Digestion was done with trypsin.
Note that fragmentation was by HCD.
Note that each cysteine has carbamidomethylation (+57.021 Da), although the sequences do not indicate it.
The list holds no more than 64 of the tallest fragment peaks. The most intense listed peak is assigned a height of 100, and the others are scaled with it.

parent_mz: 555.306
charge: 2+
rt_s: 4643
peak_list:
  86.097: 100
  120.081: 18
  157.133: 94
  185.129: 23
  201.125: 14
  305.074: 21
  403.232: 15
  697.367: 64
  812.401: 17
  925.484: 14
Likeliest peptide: ALLDFFLS(+27.99)R 85%; or other 15%
PTMs: formylation on S8
Molecular formula: C53H80N12O14
Observed mass: 1108.597 Da
Explained peaks: immonium L/I (86.097), immonium F (120.081), a2 (157.133), b2 (185.129), y3 (403.232), y5 (697.367), y6 (812.401), y7 (925.484)